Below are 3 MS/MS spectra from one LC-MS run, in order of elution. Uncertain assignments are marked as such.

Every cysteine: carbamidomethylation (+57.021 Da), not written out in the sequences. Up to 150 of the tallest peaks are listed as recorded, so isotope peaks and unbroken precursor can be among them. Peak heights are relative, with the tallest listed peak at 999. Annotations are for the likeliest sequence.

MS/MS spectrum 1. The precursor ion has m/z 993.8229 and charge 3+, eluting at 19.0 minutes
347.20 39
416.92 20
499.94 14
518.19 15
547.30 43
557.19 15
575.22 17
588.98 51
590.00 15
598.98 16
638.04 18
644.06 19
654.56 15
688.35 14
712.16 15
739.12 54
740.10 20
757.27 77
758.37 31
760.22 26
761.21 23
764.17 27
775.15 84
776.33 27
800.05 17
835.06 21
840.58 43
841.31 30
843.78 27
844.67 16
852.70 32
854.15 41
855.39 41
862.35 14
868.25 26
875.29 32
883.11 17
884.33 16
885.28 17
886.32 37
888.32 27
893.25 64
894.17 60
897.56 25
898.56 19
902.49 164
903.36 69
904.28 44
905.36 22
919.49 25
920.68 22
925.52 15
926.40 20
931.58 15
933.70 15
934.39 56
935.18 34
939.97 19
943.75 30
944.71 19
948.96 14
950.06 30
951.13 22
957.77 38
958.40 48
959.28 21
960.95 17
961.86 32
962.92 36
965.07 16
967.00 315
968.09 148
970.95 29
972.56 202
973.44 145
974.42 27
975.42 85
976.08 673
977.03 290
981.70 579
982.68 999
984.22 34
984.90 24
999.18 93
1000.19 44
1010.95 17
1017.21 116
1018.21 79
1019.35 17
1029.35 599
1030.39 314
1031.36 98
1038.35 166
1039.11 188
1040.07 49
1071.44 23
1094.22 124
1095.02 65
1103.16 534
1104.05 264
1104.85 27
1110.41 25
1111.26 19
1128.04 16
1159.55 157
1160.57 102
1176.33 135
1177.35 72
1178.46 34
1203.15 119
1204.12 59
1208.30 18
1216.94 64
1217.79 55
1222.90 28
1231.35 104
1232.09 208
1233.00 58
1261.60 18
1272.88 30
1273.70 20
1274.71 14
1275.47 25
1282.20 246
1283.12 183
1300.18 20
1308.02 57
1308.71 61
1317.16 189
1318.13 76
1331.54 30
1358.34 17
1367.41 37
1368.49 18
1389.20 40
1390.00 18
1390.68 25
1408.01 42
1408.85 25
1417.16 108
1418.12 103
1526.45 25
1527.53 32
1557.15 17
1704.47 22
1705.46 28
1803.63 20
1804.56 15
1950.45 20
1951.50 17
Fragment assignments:
  347.20 y3 +TVK
  760.22 y7
  875.29 y8 +D
  1029.35 y10 +PG
  1176.33 y11 +M(+15.99)
  1275.47 y12 +V
  981.70 y18^2
  1038.35 y19^2 +L
  1103.16 y20^2 +E
  1159.55 y21^2 +I
  1203.15 y22^2 +S
  1232.09 y23^2 +G
  1282.20 y24^2 +T
  1331.54 y25^2 +V
  1389.20 y26^2 +D
  416.92 b4
  775.15 b8
  1017.21 b10 +EL
  1704.47 b16
  852.70 b16^2
  1803.63 b17 +V
  902.49 b17^2
  976.08 b18^2 +M(+15.99)
  1110.41 b21^2 +PGD
  1216.94 b23^2 +NV
  1317.16 b25^2 +SI
  1367.41 b26^2 +T
  1417.16 b27^2 +V
  757.27 b8-H2O
  999.18 b10-H2O
  967.00 b18-H2O^2
  1094.22 y20-H2O^2 or y20-NH3^2
  758.37 b8-H2O isotope
  1000.19 b10-H2O isotope
  1018.21 b10 isotope
  1030.39 y10 isotope
  1177.35 y11 isotope
  1705.46 b16 isotope
  1804.56 b17 isotope
Assignment: TTDVTGSIELPADKEM(+15.99)VM(+15.99)PGDNVSITVK (99%)
Elemental formula: C125H211N31O48S2 | Mass error: +0.2 ppm | Stretches of unproven order: P11-M16, P19-G20, N22-V23, S24-I25

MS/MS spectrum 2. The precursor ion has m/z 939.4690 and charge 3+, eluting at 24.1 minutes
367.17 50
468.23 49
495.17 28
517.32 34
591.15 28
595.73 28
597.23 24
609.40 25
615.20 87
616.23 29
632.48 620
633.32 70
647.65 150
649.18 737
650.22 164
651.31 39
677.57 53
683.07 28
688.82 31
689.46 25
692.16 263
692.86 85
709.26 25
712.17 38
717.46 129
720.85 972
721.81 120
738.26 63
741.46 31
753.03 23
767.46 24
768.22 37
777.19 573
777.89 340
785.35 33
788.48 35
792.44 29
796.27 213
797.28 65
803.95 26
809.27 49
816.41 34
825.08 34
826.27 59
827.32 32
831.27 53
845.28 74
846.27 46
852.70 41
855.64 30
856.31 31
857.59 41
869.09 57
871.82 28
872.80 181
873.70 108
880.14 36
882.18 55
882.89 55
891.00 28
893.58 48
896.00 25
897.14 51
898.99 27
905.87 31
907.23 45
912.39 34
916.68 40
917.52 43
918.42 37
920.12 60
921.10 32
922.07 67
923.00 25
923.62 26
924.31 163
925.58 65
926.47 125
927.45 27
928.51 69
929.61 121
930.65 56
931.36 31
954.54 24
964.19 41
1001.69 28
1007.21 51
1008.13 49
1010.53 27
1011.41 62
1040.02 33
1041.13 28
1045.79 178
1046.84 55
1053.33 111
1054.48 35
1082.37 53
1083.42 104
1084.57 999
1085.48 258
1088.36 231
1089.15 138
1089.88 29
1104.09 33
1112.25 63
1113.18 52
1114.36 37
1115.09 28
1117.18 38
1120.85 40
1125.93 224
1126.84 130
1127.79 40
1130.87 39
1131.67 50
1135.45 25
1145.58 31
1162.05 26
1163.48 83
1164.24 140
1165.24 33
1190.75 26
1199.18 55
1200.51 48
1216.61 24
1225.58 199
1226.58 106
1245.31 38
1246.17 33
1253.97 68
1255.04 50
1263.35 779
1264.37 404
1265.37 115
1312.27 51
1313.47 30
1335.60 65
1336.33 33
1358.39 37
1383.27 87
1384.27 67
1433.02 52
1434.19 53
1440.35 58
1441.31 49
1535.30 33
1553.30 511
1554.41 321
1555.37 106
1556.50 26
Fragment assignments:
  367.17 y3 +GYK
  495.17 y5 +GA
  649.18 y7 +PG
  796.27 y8 +M(+15.99)
  924.31 y9 +Q
  1053.33 y10 +E
  1263.35 y12 +PL
  632.48 y12^2
  717.46 y14^2 +GL
  738.26 b8
  692.16 b15^2
  720.85 b16^2 +G
  777.19 b17^2 +L
  1084.57 b22^2
  1225.58 b26^2
  647.65 b14-H2O^2
  650.22 y7 isotope
  797.28 y8 isotope
  1054.48 y10 isotope
  1264.37 y12 isotope
Assignment: LAGPQAAEGM(+15.99)VASLAGLPLEQM(+15.99)PGGAGYK (90%)
Elemental formula: C122H198N32O40S2 | Mass error: -1.2 ppm | Stretches of unproven order: L1-E8, G9-A15, P18-L19, P23-G24, G25-A26, G27-K29

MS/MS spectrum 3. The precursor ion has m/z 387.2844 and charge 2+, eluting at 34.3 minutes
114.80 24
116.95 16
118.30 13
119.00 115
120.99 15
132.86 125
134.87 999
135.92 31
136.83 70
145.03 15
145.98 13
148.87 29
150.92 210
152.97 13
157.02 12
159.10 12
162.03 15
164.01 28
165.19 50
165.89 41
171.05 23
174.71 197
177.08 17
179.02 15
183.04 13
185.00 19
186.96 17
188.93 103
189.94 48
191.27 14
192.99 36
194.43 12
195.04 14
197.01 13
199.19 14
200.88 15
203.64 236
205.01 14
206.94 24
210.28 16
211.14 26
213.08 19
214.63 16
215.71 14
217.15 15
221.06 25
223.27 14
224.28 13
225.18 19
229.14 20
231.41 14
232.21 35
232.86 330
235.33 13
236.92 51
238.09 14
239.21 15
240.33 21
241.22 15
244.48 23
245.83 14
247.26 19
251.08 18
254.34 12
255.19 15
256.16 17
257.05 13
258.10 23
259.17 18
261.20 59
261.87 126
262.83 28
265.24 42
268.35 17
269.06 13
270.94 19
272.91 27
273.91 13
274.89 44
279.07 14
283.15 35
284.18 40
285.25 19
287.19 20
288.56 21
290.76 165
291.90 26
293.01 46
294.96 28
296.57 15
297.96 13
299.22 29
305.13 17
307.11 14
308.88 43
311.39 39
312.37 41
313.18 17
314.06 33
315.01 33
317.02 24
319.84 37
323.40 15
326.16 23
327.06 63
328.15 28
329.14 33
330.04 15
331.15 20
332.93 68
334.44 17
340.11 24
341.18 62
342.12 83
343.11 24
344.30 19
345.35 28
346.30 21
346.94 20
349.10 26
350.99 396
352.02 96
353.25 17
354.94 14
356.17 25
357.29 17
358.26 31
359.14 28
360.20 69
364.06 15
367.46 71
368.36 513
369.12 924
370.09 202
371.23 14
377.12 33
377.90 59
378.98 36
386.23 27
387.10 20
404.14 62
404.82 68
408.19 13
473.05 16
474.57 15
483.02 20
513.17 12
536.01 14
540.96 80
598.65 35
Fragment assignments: none
Assignment: unassigned

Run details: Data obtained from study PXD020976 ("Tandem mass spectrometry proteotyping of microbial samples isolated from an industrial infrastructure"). Peptides were generated by digestion with trypsin. Mass spectrometer used: LTQ Orbitrap. Fragments were measured at unit resolution, so match them within 0.5 m/z.